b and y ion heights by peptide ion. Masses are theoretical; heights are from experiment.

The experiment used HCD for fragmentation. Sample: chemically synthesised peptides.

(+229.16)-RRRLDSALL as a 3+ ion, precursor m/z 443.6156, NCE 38
132.1019 65 y1
245.1860 10 y2
349.7404 8 b3++
386.2713 2 b1
394.2372 3 y7++
463.7959 45 b5++
507.3119 49 b6++
542.8305 100 b7++
599.3725 24 b8++

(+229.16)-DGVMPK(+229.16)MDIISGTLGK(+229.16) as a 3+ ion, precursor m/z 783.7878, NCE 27
345.1971 23 b1
376.2757 39 y1
402.2186 6 b2
433.2972 16 y2
501.2870 13 b3
543.8228 6 b6++
546.3813 10 y3
609.3430 3 b7++
632.3275 16 b4
666.8564 100 b8++
704.4504 16 y5
723.3985 26 b9++
779.9405 29 b10++
791.4824 35 y6
823.4565 13 b11++
851.9672 6 b12++
859.5179 29 y12++
902.4911 10 b13++
904.5665 16 y7
925.0382 13 y13++
959.0331 10 b14++
987.5438 10 b15++
1003.0831 23 y15++
1017.6506 32 y8
1086.6382 3 b6
1132.6775 3 y9

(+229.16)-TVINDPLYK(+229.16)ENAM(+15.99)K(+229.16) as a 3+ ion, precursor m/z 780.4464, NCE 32
331.2179 14 b1
376.2757 8 y1
430.2863 16 b2
523.3112 2 y2
543.3704 12 b3
594.3483 2 y3
597.8495 2 y6++
657.4133 6 b4
679.3812 4 y7++
708.3912 3 y4
751.9528 14 b9++
772.4402 100 b5
784.4495 59 y9++
816.4741 11 b10++
837.4338 3 y5
841.9630 2 y10++
873.4955 6 b11++
898.9845 3 y11++
909.0141 5 b12++
955.5265 3 y12++
982.5771 5 b7
1005.0607 3 y13++
1145.6404 2 b8
1194.6917 1 y6
1357.7550 1 y7

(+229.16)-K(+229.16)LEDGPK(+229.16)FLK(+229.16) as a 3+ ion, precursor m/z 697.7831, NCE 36
376.2757 14 y1
415.2810 3 b3++
472.7945 16 b4++
489.3598 6 y2
545.8730 5 y5++
574.3838 100 y6++
587.4281 8 b1
631.8973 5 y7++
636.4282 6 y3
700.5121 3 b2
728.4606 5 b7++
752.9606 4 y9++
801.9948 5 b8++
829.5547 4 b3
858.5368 4 b9++
944.5817 44 b4
1001.6031 3 b5
1147.7604 8 y6

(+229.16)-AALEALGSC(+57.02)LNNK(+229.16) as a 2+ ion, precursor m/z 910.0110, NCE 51
301.2073 100 b1
372.2444 99 b2
376.2757 10 y1
485.3285 42 b3
490.3187 5 y2
604.3616 3 y3
614.3711 53 b4
685.4082 17 b5
798.4922 3 b6
855.5137 2 b7

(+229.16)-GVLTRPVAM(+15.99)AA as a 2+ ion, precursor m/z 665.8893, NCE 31
161.0921 27 y2
287.1917 50 b1
308.1275 34 y3
378.7501 64 b5++
379.1646 20 y4
386.2601 88 b2
476.8107 28 b7++
499.3441 58 b3
512.3292 52 b8++
575.2858 41 y6
585.8469 100 b9++
600.3918 30 b4
621.3655 97 b10++
756.4929 41 b5
832.4346 12 y8
945.5186 34 y9
1044.5870 12 y10

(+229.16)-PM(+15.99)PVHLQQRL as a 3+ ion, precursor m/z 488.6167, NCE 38
132.1019 9 y1
288.2030 5 y2
327.2230 4 b1
397.7352 39 y6++
404.2229 14 b5++
416.2616 17 y3
474.2584 83 b2
495.7958 6 y8++
544.3202 100 y4
657.4042 95 y5
670.3796 34 b4
794.4631 58 y6
893.5316 5 y7
990.5844 10 y8

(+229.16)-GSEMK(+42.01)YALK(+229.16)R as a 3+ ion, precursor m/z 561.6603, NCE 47
175.1190 100 y1
266.6920 2 y2++
287.1917 17 b1
323.2341 3 y3++
358.7527 5 y4++
374.2237 22 b2
402.7098 4 b5++
440.2843 4 y5++
503.2663 74 b3
525.3371 4 y6++
532.3768 3 y2
590.8573 6 y7++
634.3068 30 b4
645.4609 3 y3
655.3786 2 y8++
698.8947 3 y9++
716.4980 6 y4
804.4123 29 b5
879.5613 8 y5
967.4756 12 b6
1038.5127 9 b7
1049.6669 4 y6
1151.5968 2 b8
1180.7074 2 y7
1309.7500 1 y8

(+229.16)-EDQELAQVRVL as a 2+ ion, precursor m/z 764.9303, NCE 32
231.1703 8 y2
359.2128 31 b1
387.2714 11 y3
474.2397 100 b2
486.3398 8 y4
602.2983 10 b3
614.3984 6 y5
649.8488 66 b9++
699.3829 22 b10++
731.3409 34 b4
798.5196 19 y7
844.4250 19 b5
915.4621 16 b6
927.5622 4 y8
1043.5206 12 b7
1055.6207 29 y9
1142.5891 4 b8
1170.6477 8 y10

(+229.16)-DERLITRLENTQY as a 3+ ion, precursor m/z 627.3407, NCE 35
182.0812 22 y1
310.1397 2 y2
315.6741 19 b3++
345.1971 100 b1
372.2161 4 b4++
428.7581 3 b5++
474.2397 7 b2
479.2820 3 b6++
557.3325 5 b7++
678.3959 12 b9++
703.8912 9 y11++
735.4173 5 b10++
768.4125 73 y12++
785.9412 8 b11++
849.9705 6 b12++
1024.5059 2 y8
1137.5898 2 y9
1250.6740 3 y10

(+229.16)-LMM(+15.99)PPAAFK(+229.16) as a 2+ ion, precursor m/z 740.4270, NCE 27
343.2543 64 b1
376.2757 30 y1
381.7392 3 y5++
430.2656 33 y6++
474.2948 64 b2
503.7833 3 y7++
523.3442 19 y2
594.3813 12 y3
621.3301 91 b3
665.4184 5 y4
718.3829 4 b4
762.4711 22 y5
859.5239 100 y6
886.4728 4 b6
957.5099 4 b7
1006.5593 9 y7
1104.5784 3 b8
1137.5997 9 y8

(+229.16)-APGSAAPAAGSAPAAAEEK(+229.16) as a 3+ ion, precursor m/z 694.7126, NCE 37
301.2073 11 b1
376.2757 28 y1
455.2816 2 b3
472.7661 17 y7++
505.3183 22 y2
542.3136 5 b4
613.3507 25 b5
634.3609 23 y3
684.3878 100 b6
705.3980 23 y4
776.4351 17 y5
847.4723 8 y6
852.4777 10 b8
923.5148 4 b9
944.5250 51 y7
980.5363 2 b10
1015.5621 3 y8
1067.5682 4 b11
1102.5941 2 y9
1138.6053 6 b12
1159.6156 3 y10